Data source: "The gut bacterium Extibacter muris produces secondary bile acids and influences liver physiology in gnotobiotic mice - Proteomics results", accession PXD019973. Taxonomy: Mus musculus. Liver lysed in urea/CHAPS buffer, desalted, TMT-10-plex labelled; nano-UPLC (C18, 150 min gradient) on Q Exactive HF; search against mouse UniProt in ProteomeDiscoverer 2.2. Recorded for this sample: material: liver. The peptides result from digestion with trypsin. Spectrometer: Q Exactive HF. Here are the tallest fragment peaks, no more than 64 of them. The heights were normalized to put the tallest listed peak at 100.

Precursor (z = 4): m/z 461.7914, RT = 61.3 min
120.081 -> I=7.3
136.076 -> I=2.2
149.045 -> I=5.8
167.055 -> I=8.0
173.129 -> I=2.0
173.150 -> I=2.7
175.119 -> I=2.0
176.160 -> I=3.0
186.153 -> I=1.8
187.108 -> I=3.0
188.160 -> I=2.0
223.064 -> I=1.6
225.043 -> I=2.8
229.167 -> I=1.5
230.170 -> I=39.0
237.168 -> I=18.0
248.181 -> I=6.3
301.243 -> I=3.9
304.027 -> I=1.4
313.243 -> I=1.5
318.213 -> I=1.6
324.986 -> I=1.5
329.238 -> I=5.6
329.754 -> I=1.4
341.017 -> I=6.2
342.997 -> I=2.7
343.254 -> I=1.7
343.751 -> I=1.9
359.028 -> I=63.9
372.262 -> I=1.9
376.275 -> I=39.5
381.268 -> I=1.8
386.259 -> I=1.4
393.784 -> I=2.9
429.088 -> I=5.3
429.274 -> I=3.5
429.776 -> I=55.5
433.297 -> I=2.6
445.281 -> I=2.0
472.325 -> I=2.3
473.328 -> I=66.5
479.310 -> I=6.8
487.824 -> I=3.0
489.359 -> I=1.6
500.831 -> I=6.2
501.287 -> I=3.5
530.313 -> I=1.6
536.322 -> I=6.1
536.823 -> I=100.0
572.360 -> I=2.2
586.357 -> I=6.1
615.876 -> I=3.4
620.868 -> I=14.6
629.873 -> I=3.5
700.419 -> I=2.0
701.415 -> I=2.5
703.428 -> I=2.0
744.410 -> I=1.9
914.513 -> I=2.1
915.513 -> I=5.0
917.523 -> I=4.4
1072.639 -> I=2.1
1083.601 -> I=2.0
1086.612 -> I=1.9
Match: [TMT6plex]-VK[TMT6plex]GDVDVSLPK[TMT6plex], probability 90% or [TMT6plex]-VK[TMT6plex]GDVDVTVPK[TMT6plex], probability 10%
More than one sequence is compatible with the scan.
Modifications: a TMT 6/10/11-plex tag on the N-terminus, a TMT 6/10/11-plex tag on K2 and a TMT 6/10/11-plex tag on K11
Chemical formula: C75[13C]12H149N16[15N]3O23
Calculated mass: 1843.1387 Da
Bond coverage: 10 of 10
Taxon: Mus musculus
Residues the ladder does not order: none
Explained peaks (best match): 187.108 (int(VS)) | 230.170 (intact tag) | 237.168 (y2²⁺) | 301.243 (a1) | 329.238 (b1) | 343.751 (b2²⁺) | 372.262 (b3²⁺) | 376.275 (y1) | 429.776 (b4²⁺) | 473.328 (y2) | 479.310 (b5²⁺) | 530.313 (int(K[TMT6plex]GD)) | 536.823 (b6²⁺) | 586.357 (b7²⁺) | 620.868 (b8-H2O²⁺) | 629.873 (b8²⁺) | 1072.639 (b6)